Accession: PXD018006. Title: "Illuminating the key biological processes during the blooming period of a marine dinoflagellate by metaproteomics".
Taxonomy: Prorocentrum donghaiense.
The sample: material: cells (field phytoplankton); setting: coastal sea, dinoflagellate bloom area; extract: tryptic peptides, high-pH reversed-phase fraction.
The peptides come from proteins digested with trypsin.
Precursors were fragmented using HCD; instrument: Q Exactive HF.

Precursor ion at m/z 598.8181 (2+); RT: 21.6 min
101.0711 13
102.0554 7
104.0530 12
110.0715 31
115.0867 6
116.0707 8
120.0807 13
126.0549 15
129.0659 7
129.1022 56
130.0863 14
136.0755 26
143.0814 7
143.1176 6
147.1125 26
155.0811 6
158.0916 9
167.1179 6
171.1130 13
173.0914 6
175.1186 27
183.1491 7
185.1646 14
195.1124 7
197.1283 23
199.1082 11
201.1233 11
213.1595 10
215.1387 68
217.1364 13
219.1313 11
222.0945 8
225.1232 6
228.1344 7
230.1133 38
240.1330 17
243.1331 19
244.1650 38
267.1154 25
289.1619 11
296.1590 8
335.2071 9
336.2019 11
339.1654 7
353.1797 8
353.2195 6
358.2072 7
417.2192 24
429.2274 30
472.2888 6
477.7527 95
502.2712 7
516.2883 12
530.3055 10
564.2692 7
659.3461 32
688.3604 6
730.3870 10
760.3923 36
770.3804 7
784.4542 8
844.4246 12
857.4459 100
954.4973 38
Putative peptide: [Gln->pyro-Glu]-QKLNAEIANGR
Certainty: low, 50%
Other candidates: [Gln->pyro-Glu]-QKLNAELANGR, low, 40%
Explained peaks, assuming the first: 175.1186 y1 | 417.2192 y4 | 530.3055 y5 | 659.3461 y6 | 730.3870 y7 | 844.4246 y8 | 240.1330 b2 | 353.2195 b3 | 158.0916 y1-NH3 | 335.2071 b3-H2O | 101.0711 imm Q | 102.0554 imm E